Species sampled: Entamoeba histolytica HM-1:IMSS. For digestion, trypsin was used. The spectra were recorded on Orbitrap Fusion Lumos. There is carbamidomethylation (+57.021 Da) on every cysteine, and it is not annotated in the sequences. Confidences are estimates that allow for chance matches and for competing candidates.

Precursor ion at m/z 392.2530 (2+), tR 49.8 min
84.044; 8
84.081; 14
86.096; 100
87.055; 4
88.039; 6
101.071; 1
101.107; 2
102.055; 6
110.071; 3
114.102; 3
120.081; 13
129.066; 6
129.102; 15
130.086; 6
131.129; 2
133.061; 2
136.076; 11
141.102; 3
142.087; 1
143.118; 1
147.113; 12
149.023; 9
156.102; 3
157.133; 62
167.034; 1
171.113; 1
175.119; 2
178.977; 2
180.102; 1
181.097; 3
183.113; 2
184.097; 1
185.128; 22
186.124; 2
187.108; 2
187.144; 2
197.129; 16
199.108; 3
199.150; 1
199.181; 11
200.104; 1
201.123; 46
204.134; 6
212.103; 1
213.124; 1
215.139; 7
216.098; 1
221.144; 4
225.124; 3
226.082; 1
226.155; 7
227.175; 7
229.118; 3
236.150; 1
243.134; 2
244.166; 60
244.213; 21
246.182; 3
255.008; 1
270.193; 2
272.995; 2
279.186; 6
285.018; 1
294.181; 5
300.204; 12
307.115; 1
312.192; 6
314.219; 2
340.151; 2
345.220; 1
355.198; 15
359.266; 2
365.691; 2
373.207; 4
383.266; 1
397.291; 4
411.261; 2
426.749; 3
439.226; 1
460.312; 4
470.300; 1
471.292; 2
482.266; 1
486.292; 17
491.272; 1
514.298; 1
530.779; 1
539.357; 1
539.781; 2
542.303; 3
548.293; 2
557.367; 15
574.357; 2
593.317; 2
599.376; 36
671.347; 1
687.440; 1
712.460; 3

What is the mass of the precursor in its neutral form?
Applying (m/z − 1.00728) × 2 yields 782.491 Da.

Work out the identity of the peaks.
- 86.10: immonium L/I
- 157.13: a2
- 244.17: y2
- 599.38: y5
- 185.13: b2
- 486.29: y4
- 129.10: y1-H2O
- 355.20: y3-H2O
- 84.08: immonium K-NH3
- 147.11: y1
- 199.18: internal LL-CO
- 84.04: immonium E-H2O
- 215.14: internal LE-CO
- 227.18: internal LL
- 226.16: y2-H2O
- 102.06: immonium E
- 130.09: y1-NH3
- 373.21: y3
- 712.46: y6
- 225.12: internal LE-H2O
- 243.13: internal LE
- 101.11: immonium K

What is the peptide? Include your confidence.
1. ALLLEPK: very strong, 98%

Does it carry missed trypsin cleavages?
It has none.

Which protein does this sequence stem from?
Rap/Ran GTPase-activating protein, putative (EHI_152690, C4LSV3), residues 21 to 27 (not unique: other genes encoding it, 2).

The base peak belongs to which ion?
m/z 86.096 is labelled immonium L/I, which refers to the immonium ion of leucine or isoleucine.